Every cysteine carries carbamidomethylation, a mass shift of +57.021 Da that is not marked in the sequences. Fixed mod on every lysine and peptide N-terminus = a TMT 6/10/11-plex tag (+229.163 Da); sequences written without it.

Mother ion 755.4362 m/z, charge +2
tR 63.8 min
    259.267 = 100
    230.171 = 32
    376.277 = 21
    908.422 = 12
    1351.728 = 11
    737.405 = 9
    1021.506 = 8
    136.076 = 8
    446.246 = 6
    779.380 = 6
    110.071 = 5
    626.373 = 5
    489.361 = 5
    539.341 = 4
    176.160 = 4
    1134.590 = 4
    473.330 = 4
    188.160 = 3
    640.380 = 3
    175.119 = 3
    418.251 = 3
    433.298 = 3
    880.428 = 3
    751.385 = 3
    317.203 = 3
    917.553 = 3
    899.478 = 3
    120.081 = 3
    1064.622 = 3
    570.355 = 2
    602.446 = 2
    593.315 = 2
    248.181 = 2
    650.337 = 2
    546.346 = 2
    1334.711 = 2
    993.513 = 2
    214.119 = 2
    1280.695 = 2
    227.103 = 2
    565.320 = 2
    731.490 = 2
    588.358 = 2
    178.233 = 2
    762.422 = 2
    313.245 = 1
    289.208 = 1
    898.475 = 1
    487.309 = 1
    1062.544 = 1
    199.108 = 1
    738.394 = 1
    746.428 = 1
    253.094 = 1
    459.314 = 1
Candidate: SEFGEELIK [99%]
PTMs: only the fixed ones; Monoisotopic mass: 1508.8492 Da; Explained intensity: 40%; Cleavages seen: 8 of 8; Protein match: Isocitrate dehydrogenase [NADP] (icd, P39126); Residues: 412-420; Protein's organism: Bacillus subtilis; Measured neutral mass: 1508.858 Da; Residues whose order the peaks leave open: none
Assignments:
- 120.081: immonium F
- 230.171: whole tag
- 289.208: a1
- 317.203: b1
- 376.277: y1
- 418.251: a2
- 446.246: b2
- 489.361: y2
- 565.320: a3
- 593.315: b3
- 602.446: y3
- 650.337: b4
- 731.490: y4
- 746.428: prec-H2O²⁺
- 751.385: a5
- 779.380: b5
- 880.428: a6
- 908.422: b6
- 917.553: y6
- 993.513: a7
- 1021.506: b7
- 1064.622: y7
- 1134.590: b8

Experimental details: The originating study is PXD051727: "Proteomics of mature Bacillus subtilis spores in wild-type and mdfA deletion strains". The sample comes from Bacillus subtilis PY79. Recorded for this sample: strain: PY79; material: mature spores; extract: high pH reversed-phase peptide fraction; fraction: 2. Peptides were produced with trypsin as the protease. For these measurements the instrument was Orbitrap Fusion.